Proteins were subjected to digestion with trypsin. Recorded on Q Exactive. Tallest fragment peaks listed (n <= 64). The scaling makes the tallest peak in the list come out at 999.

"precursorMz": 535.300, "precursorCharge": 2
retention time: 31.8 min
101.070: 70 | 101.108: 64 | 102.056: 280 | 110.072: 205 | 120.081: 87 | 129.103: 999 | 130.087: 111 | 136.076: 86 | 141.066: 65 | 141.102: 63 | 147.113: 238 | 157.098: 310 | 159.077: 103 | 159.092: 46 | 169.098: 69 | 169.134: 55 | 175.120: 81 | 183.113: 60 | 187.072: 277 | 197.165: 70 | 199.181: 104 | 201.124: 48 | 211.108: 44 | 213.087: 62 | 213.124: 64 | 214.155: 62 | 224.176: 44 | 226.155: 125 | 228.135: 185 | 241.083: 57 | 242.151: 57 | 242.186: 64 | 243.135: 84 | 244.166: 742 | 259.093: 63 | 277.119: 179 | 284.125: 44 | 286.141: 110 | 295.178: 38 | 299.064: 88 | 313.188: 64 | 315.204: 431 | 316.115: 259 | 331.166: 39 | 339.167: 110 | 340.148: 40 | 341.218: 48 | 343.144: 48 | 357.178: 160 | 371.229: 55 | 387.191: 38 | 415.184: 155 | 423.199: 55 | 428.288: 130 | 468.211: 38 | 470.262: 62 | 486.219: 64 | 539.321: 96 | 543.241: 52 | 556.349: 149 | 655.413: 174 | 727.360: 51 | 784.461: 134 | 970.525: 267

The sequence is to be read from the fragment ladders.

For precursor m/z 535.300 and charge 2+: neutral mass 1068.585 Da.

Start at 19.018 (water plus a proton) and follow the y series from the C-terminus:
y1 147.113: +128.095 = K
y2 244.166: +97.053 = P
y3 315.204: +71.038 = A
y4 428.288: +113.084 = L/I
y5 556.349: +128.061 = Q
y6 655.413: +99.064 = V
y7 784.461: +129.048 = E
y(n) 970.525: +186.064 = possibly W, or A + D, or E + G (order not shown)
Remaining mass between the last y ion and MH+: 99.07 = V

Reading the b ions from the N-terminus, with a proton (1.007) as the start:
b(n) 157.098: +156.091 = possibly R, or G + V (order not shown)
b(n) 286.141: +129.043 = E
b(n) 415.184: +129.043 = E

From b 157.098, y 970.525 and the neutral mass: 57.02 = G

It matches VGEEVQIAPK, which is 1068.582 Da by calculation. The ladders do not distinguish L from I.

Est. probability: 0.99
Fragment annotation:
m/z 147.113: y1+
m/z 244.166: y2+
m/z 315.204: y3+
m/z 428.288: y4+
m/z 556.349: y5+
m/z 655.413: y6+
m/z 784.461: y7+
m/z 970.525: y9+
m/z 157.098: b2+
m/z 286.141: b3+
m/z 415.184: b4+
m/z 130.087: y1-NH3+
m/z 226.155: y2-H2O+
m/z 539.321: y5-NH3+
m/z 129.103: a2+
m/z 387.191: a4+
m/z 141.102: AP-CO internal
m/z 159.077: GE-CO internal
m/z 169.098: AP internal
m/z 187.072: GE internal
m/z 214.155: QI-CO internal
m/z 228.135: VQ internal
m/z 241.083: EE-H2O internal
m/z 242.151: QI internal
m/z 259.093: EE internal
m/z 313.188: QIA internal
m/z 316.115: GEE internal
m/z 339.167: EVQ-H2O internal
m/z 341.218: VQI internal
m/z 357.178: EVQ internal
m/z 470.262: EVQI internal
m/z 486.219: EEVQ internal
m/z 101.070: imm Q
m/z 101.108: imm K
m/z 102.056: imm E